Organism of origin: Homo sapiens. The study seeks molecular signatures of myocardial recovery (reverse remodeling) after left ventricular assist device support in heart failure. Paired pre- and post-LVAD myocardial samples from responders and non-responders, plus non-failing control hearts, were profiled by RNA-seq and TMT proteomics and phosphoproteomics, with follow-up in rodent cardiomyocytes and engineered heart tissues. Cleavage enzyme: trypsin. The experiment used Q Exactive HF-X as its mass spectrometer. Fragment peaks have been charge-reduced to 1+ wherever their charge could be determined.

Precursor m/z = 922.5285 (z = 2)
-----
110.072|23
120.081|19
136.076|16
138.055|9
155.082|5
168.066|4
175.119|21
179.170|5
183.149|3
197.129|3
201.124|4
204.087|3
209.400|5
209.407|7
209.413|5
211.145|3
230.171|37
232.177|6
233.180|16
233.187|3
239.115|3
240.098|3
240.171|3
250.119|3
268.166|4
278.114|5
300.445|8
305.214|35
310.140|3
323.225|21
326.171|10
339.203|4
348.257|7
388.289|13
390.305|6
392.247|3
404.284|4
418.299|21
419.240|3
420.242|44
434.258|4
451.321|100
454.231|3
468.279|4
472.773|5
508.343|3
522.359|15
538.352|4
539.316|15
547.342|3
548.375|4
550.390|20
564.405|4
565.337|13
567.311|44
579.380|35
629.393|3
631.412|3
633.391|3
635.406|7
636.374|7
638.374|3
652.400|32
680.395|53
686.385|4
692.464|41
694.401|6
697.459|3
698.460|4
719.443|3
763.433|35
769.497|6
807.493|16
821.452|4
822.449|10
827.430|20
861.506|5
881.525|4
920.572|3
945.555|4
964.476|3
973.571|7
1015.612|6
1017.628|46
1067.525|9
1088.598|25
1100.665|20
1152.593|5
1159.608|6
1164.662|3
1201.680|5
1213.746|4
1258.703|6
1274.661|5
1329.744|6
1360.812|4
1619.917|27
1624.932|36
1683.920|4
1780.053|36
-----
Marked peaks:
* 451.321 = y1+
* 522.359 = y2+
* 579.380 = y3+
* 692.464 = y4+
* 807.493 = y5+
* 920.572 = y6+
* 1017.628 = y7+
* 1164.662 = y8+
* 420.242 = b1+
* 567.311 = b2+
* 680.395 = b3+
* 827.430 = b4+
* 1152.593 = b7+
* 1100.665 = y8-CH4SO+
* 1213.746 = y9-CH4SO+
* 1360.812 = y10-CH4SO+
* 763.433 = b4-CH4SO+
* 973.571 = b6-CH4SO+
* 1088.598 = b7-CH4SO+
* 1201.680 = b8-CH4SO+
* 1258.703 = b9-CH4SO+
* 1329.744 = b10-CH4SO+
* 392.247 = a1+
* 539.316 = a2+
* 652.400 = a3+
* 183.149 = internal PL-CO
* 211.145 = internal PL
* 326.171 = internal PLD
* 120.081 = F immonium
* 305.214 = intact tag
Putative peptide: (tmtpro)-DFIM(ox)PLDLGAK(tmtpro)
Match confidence: 99%
Other candidates: none found
Chemical formula: C72[13C]14H140N14[15N]4O23S
Calculated monoisotopic mass: 1843.0411 Da
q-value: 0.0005
Protein: D-2-hydroxyglutarate dehydrogenase, mitochondrial (D2HGDH, Q8N465)
Protein positions: 185-195
Organism: Homo sapiens